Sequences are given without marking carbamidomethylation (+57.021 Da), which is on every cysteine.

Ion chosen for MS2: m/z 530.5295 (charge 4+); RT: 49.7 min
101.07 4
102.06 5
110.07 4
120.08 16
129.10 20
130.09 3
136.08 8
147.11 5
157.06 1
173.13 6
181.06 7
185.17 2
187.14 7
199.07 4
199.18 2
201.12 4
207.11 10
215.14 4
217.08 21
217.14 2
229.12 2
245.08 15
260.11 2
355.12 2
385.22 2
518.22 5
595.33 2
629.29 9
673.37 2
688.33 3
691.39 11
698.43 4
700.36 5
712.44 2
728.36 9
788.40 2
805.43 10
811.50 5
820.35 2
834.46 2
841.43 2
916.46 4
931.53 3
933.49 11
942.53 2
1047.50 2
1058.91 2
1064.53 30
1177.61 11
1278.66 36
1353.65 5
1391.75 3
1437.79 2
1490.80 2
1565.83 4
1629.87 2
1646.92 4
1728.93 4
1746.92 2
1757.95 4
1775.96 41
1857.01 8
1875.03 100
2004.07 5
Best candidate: DEVERVITIMQNPRQYK
Chance of being right: 99%
Other contenders: n/a
Modifications: none | Elemental formula: C91H151N27O29S | Theoretical neutral mass: 2118.0892 Da | Mass error: -0.1 ppm | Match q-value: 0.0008 | Neutral mass: 2118.089 Da
Peak identities: y(15) at 1875.03; y(14) at 1775.96; y(10) at 1278.66; y(8) at 1064.53; a(2) at 217.08; y(1)-H2O at 129.10; b(2) at 245.08; y(9) at 1177.61; y(5) at 691.39; y(7) at 933.49; y(6) at 805.43; b(6) at 728.36; b(5) at 629.29; Imm-Y at 136.08; y(15)-H2O at 1857.01; int(IT-CO) at 187.14; y(16) at 2004.07; a(6) at 700.36; y(1) at 147.11; Imm-E at 102.06; int(EV-CO) at 201.12; y(13) at 1646.92; y(7)-NH3 at 916.46; int(IT) at 215.14; Imm-Q at 101.07; y(14)-H2O at 1757.95; y(11) at 1391.75; y(1)-NH3 at 130.09; y(6)-NH3 at 788.40; int(MQ) at 260.11; y(12) at 1490.80; y(8)-NH3 at 1047.50; int(VER) at 385.22; b(7) at 841.43; int(EV) at 229.12

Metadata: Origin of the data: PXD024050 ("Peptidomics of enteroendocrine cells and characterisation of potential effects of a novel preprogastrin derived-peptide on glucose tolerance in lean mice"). Source species: Mus musculus. Proteolytic digestion was not part of the sample preparation. Source instrument: Q Exactive.